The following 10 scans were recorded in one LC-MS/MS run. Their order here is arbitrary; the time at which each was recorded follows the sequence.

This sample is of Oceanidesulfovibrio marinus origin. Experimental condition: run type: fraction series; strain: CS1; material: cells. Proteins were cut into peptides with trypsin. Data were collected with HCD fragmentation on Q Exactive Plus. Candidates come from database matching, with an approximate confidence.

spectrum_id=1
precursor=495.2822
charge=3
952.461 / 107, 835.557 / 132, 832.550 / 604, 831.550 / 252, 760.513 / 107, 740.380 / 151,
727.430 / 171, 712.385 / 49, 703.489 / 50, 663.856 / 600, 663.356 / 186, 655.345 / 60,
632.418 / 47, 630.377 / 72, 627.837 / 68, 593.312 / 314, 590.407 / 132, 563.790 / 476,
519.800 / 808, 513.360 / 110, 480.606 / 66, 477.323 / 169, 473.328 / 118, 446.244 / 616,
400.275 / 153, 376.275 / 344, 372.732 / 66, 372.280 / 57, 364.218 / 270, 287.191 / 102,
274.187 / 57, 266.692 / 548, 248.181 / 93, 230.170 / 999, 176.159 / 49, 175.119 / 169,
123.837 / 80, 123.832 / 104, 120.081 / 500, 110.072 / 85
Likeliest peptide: (+229.16)-TDFFPDRK(+229.16), secure, 99%
Peaks accounted for: tag ion (230.170) | y_6 2+ (519.800) | b_2 (446.244) | y_2 2+ (266.692) | immonium F (120.081) | y_1 (376.275) | b_3 (593.312) | y_4-NH3 2+ (364.218) | y_4-NH3 (727.430) | b_4 (740.380) | b_6 (952.461) | y_3-NH3 (630.377) | y_4 2+ (372.732) | a_4 (712.385)
Recorded at 29.3 min

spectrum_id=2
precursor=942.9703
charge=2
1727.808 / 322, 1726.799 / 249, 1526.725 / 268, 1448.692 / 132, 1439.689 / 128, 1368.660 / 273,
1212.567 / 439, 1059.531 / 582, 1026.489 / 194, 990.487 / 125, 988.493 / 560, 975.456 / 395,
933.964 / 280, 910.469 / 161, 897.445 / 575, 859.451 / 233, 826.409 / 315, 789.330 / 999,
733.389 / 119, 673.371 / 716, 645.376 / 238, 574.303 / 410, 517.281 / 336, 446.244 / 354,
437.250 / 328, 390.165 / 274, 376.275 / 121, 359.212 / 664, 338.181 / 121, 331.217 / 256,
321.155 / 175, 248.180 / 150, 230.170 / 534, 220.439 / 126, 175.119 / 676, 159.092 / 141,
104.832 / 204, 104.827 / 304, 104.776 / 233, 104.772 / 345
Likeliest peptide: (+229.16)-ESAGVWEAPYEVYR, secure, 99%
Peaks accounted for: b_5 (673.371) | y_1 (175.119) | b_1 (359.212) | b_8 (1059.531) | y_7 (897.445) | b_7 (988.493) | tag ion (230.170) | y_9 (1212.567) | b_4 (574.303) | b_2 (446.244) | b_3 (517.281) | y_3 (437.250) | y_6 (826.409) | precursor-H2O 2+ (933.964) | int. PYE (390.165) | y_11 (1368.660) | y_13 (1526.725) | a_1 (331.217) | a_5 (645.376) | b_6 (859.451) | y_8 (1026.489) | y_2-NH3 (321.155) | immonium W (159.092) | b_11 (1448.692) | y_12 (1439.689) | y_2 (338.181)
Recorded at 39.9 min

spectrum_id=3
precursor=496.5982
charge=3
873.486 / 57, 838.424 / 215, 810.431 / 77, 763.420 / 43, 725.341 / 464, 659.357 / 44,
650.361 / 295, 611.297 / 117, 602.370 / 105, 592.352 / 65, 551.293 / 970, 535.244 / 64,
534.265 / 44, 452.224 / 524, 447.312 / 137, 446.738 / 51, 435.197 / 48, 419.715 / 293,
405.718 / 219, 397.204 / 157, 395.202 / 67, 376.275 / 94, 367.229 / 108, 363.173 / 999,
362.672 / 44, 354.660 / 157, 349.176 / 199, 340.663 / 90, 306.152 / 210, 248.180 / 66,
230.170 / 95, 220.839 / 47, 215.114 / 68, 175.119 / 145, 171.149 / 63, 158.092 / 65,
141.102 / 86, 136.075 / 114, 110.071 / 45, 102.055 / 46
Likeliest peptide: (+229.16)-HEDNLVVGYGR, secure, 99%
Peaks accounted for: b_4 2+ (363.173) | y_5 (551.293) | y_4 (452.224) | b_4 (725.341) | y_6 (650.361) | b_5 2+ (419.715) | b_5 (838.424) | b_3 2+ (306.152) | b_4-NH3 2+ (354.660) | y_1 (175.119) | b_3 (611.297) | immonium Y (136.075) | b_1 (367.229) | tag ion (230.170) | a_5 (810.431) | y_2-NH3 (215.114) | y_3 (395.202) | y_1-NH3 (158.092) | y_4-NH3 (435.197) | immonium E (102.055) | immonium H (110.071) | y_5-NH3 (534.265)
Recorded at 19.6 min

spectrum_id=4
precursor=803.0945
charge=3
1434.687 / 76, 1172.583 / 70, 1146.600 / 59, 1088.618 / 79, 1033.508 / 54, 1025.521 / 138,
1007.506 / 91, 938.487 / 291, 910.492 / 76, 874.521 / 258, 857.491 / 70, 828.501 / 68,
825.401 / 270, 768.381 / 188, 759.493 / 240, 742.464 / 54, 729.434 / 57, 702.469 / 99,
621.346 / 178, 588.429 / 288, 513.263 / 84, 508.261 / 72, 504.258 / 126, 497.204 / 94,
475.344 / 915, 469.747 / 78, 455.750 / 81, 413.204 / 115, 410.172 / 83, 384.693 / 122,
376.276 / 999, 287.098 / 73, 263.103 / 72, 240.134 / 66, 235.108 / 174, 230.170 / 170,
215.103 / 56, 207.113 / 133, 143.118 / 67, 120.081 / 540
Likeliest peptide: (+229.16)-DYLM(+15.99)GISFFDVDGNLVK(+229.16), secure, 99%
Peaks accounted for: y_1 (376.276) | y_2 (475.344) | immonium F (120.081) | b_6 (938.487) | y_3 (588.429) | b_5 (825.401) | y_6 (874.521) | y_5 (759.493) | b_4 (768.381) | b_3 (621.346) | int. SF (235.108) | tag ion (230.170) | b_7 (1025.521) | int. SF-CO (207.113) | y_4 (702.469) | int. SFFD (497.204) | b_7-H2O (1007.506) | int. FFD (410.172) | y_8 (1088.618) | b_10 (1434.687) | a_6 (910.492) | int. DGN (287.098) | b_2 (508.261) | int. FD (263.103) | b_8 (1172.583) | y_6-NH3 (857.491) | int. DV (215.103) | y_5-NH3 (742.464)
Recorded at 57.0 min

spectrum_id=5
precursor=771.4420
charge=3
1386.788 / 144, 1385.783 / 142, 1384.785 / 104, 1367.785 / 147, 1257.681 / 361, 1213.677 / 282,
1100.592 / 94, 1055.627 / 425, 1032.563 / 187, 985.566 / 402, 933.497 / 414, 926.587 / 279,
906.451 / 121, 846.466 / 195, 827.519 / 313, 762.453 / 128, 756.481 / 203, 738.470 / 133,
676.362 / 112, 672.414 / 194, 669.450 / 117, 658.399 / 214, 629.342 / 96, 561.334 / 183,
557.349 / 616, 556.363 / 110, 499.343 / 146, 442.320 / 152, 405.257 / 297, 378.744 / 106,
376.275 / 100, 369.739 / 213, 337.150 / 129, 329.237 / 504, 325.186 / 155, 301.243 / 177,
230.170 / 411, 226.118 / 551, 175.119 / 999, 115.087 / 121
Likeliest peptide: (+229.16)-GLVGLSAVEPQVSGLDATLTR, secure, 99%
Peaks accounted for: y_1 (175.119) | int. PQ (226.118) | b_9 (1055.627) | y_9 (933.497) | tag ion (230.170) | y_12 (1257.681) | b_7 (827.519) | b_8 (926.587) | b_6 (756.481) | y_8 (846.466) | y_10 (1032.563) | y_5 (561.334) | int. PQV (325.186) | b_3 (499.343) | b_6-H2O (738.470) | b_5 (669.450) | y_6 (676.362) | b_4 (556.363) | y_12 2+ (629.342)
Recorded at 52.0 min

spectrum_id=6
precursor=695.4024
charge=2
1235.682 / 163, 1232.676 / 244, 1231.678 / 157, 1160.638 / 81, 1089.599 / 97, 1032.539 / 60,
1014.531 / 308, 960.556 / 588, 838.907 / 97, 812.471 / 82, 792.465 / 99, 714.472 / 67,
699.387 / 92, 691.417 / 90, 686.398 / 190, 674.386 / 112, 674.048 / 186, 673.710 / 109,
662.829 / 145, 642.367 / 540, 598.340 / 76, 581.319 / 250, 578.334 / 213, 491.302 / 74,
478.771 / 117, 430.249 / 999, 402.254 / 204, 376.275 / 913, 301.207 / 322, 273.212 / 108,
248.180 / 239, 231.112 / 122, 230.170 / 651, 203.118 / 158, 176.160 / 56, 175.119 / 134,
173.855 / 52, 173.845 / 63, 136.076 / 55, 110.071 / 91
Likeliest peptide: (+229.16)-AEPATISDK(+229.16), secure, 99%
Peaks accounted for: b_2 (430.249) | y_1 (376.275) | tag ion (230.170) | y_7 (960.556) | b_1 (301.207) | b_8 (1014.531) | y_3 (578.334) | a_2 (402.254) | precursor-H2O 2+ (686.398) | y_4-NH3 (674.386) | a_1 (273.212) | y_5 (792.465) | y_8 (1089.599) | b_5 (699.387) | y_4 (691.417) | b_6 (812.471) | b_4 (598.340) | y_2 (491.302)
Recorded at 21.0 min

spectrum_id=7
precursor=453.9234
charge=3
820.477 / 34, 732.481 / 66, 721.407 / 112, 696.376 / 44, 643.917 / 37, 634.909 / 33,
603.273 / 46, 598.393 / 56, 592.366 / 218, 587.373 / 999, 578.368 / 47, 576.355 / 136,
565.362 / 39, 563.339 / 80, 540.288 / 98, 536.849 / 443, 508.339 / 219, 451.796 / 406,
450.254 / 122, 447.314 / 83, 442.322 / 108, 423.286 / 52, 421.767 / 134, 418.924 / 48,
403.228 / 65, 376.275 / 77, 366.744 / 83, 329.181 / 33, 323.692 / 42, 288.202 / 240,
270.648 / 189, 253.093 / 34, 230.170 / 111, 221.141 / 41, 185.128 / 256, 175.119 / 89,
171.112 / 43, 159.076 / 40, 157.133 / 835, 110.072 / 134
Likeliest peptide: (+229.16)-YGITGVHDLR, secure, 99%
Peaks accounted for: y_2 (288.202) | y_4 2+ (270.648) | immonium H (110.072) | b_2 (450.254) | b_5 (721.407) | tag ion (230.170) | y_4 (540.288) | y_1 (175.119) | b_3 (563.339) | y_3 (403.228) | y_6 (696.376) | b_6 (820.477) | int. GITG (329.181)
Recorded at 24.1 min

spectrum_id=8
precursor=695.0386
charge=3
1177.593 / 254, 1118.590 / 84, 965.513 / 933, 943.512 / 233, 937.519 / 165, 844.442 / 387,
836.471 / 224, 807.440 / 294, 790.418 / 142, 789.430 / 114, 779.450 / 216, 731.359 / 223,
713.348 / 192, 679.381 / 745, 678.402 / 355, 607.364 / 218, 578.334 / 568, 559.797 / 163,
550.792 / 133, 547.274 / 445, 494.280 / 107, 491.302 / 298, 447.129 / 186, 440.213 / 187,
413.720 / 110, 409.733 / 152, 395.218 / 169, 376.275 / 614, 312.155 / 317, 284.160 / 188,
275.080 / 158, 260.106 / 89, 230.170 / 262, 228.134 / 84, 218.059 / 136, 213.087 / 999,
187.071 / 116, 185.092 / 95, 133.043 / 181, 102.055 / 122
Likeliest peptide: (+229.16)-YTLATGEPDVQTSDK(+229.16), secure, 99%
Peaks accounted for: int. PD (213.087) | b_7 (965.513) | y_4 (679.381) | y_1 (376.275) | y_3 (578.334) | b_4 (678.402) | int. PDV (312.155) | y_2 (491.302) | y_5 (807.440) | tag ion (230.170) | b_9 (1177.593) | b_6 (836.471) | b_3 (607.364) | b_5 (779.450) | int. PDVQ (440.213) | y_5-H2O 2+ (395.218) | a_7 (937.519) | y_8 2+ (559.797) | y_5-NH3 (790.418) | y_8-H2O 2+ (550.792) | immonium E (102.055) | int. GE (187.071) | y_5-H2O (789.430) | b_2 (494.280) | int. PD-CO (185.092) | y_8 (1118.590) | int. VQ (228.134)
Recorded at 30.5 min

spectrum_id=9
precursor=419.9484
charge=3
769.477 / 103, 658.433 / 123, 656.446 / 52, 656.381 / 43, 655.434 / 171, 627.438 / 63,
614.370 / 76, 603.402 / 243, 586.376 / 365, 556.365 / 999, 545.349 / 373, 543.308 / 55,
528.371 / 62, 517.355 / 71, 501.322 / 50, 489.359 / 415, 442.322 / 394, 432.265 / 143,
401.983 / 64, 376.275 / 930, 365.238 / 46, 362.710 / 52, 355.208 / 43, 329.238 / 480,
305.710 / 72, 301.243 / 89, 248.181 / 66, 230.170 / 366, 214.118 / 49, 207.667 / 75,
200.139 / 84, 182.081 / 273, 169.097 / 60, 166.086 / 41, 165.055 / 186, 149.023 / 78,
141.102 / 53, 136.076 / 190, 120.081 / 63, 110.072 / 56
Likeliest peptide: (+229.16)-VINVNLK(+229.16), secure, 99%
Peaks accounted for: b_3 (556.365) | y_1 (376.275) | b_1 (329.238) | y_2 (489.359) | b_2 (442.322) | tag ion (230.170) | y_3-NH3 (586.376) | y_3 (603.402) | b_4 (655.434) | b_5 (769.477) | a_1 (301.243) | a_4 (627.438) | a_3 (528.371) | int. NV (214.118)
Recorded at 39.4 min

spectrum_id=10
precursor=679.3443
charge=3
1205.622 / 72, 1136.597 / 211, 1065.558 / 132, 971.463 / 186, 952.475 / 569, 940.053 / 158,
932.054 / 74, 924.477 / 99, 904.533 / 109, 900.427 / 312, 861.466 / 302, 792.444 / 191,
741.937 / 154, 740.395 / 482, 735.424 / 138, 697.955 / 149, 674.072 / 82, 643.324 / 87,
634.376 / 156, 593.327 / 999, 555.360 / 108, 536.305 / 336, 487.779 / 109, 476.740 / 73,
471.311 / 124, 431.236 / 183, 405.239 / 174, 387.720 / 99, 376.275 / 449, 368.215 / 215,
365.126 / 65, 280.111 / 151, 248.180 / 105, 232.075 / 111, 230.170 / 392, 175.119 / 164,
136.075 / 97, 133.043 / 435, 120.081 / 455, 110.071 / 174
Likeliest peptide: (+229.16)-LQYTGC(+57.02)IAC(+57.02)FGC(+57.02)K(+229.16), secure, 99%
Peaks accounted for: y_3 (593.327) | b_6 (952.475) | y_4 (740.395) | immonium F (120.081) | y_1 (376.275) | immonium C(cam) (133.043) | tag ion (230.170) | y_2 (536.305) | y_5 (900.427) | b_8 (1136.597) | b_5 (792.444) | y_6 (971.463) | b_3 (634.376) | b_4 (735.424) | b_7 (1065.558) | b_2 (471.311) | int. AC(+57.02) (232.075) | a_6 (924.477) | immonium Y (136.075) | int. C(+57.02)FG (365.126)
Recorded at 42.8 min